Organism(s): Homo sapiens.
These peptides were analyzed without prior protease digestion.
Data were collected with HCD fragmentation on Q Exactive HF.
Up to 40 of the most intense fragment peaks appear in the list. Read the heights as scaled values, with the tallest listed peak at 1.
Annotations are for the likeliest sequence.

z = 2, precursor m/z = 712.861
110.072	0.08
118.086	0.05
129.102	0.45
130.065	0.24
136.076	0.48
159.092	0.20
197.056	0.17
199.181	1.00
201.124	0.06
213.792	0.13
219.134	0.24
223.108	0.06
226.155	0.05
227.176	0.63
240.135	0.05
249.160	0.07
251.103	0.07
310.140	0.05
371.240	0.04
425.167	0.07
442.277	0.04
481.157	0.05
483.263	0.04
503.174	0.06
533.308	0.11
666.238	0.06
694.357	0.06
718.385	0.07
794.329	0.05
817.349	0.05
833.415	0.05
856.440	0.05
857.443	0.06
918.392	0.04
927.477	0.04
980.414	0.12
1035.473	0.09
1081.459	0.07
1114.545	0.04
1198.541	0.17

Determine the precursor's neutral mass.
1423.707 Da [(m/z − 1.00728) × 2].

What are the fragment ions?
y(1)	118.086
y(2)	219.134
y(4)	533.308
y(6)	718.385
y(7)	833.415
y(9)	1035.473
y(10)	1198.541
b(2)	227.176
y(2)-H2O	201.124
a(2)	199.181
internal YS-CO	223.108
internal YS	251.103
internal YSDD	481.157
imm Y	136.076
imm W	159.092

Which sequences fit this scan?
ILYSDDGQKWTV
Match probability: 99%

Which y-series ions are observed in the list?
y1, y2, y4, y6, y7, y9 and y10.